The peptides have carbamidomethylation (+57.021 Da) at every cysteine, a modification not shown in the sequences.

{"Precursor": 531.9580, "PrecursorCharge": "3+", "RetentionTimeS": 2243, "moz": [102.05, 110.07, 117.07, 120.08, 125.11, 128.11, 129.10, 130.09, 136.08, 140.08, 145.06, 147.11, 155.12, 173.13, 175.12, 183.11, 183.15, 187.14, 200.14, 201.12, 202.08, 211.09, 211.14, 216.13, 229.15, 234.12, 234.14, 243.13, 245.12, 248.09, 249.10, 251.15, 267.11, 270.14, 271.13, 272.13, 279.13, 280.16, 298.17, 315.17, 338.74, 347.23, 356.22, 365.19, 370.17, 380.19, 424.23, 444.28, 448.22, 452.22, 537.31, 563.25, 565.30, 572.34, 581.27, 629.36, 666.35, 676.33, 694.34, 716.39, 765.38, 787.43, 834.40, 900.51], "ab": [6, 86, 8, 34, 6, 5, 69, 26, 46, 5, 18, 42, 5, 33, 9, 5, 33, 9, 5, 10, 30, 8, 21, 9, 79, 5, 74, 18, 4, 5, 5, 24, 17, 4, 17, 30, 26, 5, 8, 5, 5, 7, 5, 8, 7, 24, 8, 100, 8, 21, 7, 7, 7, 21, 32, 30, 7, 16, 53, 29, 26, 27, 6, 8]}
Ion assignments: 147.11: y1 | 234.14: y2 | 347.23: y3 | 444.28: y4 | 572.34: y6 | 629.36: y7 | 716.39: y8 | 787.43: y9 | 900.51: y10 | 201.12: b2 | 315.17: b3 | 565.30: b5 | 694.34: b6 | 129.10: y1-H2O | 130.09: y1-NH3 | 216.13: y2-H2O | 183.11: b2-H2O | 173.13: a2 | 537.31: a5 | 117.07: internal SG-CO | 145.06: internal SG | 183.15: internal PL-CO | 202.08: internal SN | 211.14: internal PL | 243.13: internal EI | 249.10: internal HE-H2O | 251.15: internal LH | 267.11: internal HE | 280.16: internal PLS-H2O | 298.17: internal PLS | 365.19: internal NLH | 380.19: internal LHE | 452.22: internal SNLH | 102.05: imm(E) | 110.07: imm(H)
Possible peptides: {"LSNLHEIASGGAPLSK": 0.98}
Mods: none; Formula: C69H116N20O23; Bonds covered: 12 of 15; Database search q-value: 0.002

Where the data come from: Proteins were cut into peptides with trypsin. Setup: Q Exactive, HCD.